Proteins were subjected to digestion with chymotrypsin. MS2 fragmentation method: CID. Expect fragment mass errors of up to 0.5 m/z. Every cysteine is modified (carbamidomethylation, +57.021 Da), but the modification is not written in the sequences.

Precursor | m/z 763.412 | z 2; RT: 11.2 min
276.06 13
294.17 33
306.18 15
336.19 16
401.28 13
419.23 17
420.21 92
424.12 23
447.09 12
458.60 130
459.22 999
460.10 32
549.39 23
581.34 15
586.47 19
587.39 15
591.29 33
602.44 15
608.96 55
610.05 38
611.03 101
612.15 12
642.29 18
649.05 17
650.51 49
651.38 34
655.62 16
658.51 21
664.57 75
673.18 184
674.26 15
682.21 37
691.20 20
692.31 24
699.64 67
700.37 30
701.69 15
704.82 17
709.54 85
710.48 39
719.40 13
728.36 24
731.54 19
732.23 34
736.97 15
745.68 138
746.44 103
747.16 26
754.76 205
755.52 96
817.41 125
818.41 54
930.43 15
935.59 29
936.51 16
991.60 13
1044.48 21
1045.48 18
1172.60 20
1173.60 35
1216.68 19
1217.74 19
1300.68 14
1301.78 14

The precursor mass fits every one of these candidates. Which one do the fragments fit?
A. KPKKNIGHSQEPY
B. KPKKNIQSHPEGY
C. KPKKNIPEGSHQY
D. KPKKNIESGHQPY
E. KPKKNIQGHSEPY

C, peptide KPKKNIPEGSHQY. Match counts for b and y ions: 10 for A, 12 for B, 15 for C, 11 for D and 11 for E.

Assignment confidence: high
Peak identities: 591.29 [y5], 817.41 [y7], 1044.48 [y9], 699.64 [y12 2+], 709.54 [b6], 935.59 [b8], 608.96 [b11 2+], 673.18 [b12 2+], 459.22 [b8-H2O 2+], 754.76 [precursor-H2O 2+], 710.48 [b6 isotope], 818.41 [y7 isotope], 936.51 [b8 isotope]